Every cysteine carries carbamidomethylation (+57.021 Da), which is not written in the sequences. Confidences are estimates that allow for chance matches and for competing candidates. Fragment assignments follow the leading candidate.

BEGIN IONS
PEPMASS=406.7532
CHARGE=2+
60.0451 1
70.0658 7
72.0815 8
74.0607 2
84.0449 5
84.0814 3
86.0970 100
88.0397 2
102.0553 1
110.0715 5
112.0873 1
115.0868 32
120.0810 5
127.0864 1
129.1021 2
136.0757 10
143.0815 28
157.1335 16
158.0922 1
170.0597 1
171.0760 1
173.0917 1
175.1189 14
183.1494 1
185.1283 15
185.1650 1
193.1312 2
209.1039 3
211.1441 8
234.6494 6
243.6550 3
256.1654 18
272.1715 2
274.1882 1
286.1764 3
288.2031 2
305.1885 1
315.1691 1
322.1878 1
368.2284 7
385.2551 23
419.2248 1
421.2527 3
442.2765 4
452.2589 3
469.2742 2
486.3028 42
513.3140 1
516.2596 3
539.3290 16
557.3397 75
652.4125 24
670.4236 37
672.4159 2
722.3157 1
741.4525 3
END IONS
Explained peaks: 175.1189 [y1 +R], 288.2031 [y2 +I], 385.2551 [y3 +P], 486.3028 [y4 +T], 243.6550 [y4 2+], 557.3397 [y5 +A], 670.4236 [y6 +L], 143.0815 [b2 +AA], 256.1654 [b3 +L], 158.0922 [y1-NH3], 368.2284 [y3-NH3], 469.2742 [y4-NH3], 234.6494 [y4-H2O 2+], 539.3290 [y5-H2O], 652.4125 [y6-H2O], 115.0868 [a2], 157.1335 [internal AL-CO], 173.0917 [internal AT], 183.1494 [internal PI-CO], 185.1283 [internal AL], 211.1441 [internal PI], 286.1764 [internal LAT], 70.0658 [imm(P)], 74.0607 [imm(T)], 86.0970 [imm(L/I)], 112.0873 [imm(R-NH3)]
Best hit: AALATPIR [0.99]
Elemental formula: C36H65N11O10; Matched intensity: 86%; Neutral mass: 811.492 Da; Residues the ladder does not order: none

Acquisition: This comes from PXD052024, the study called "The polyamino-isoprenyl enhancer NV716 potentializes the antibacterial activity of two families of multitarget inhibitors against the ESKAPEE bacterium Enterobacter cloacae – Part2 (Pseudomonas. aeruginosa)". Sampled organism(s): Pseudomonas aeruginosa BWHPSA046. Conditions of this sample: strain: PAO1; material: total cell lysate; extract: streptavidin enrichment of desthiobiotin-clicked proteins. The protein sample was treated with trypsin for digestion. Mass spectrometer used: Q Exactive Plus. Charge deconvolution was applied to those fragments whose charge was readable.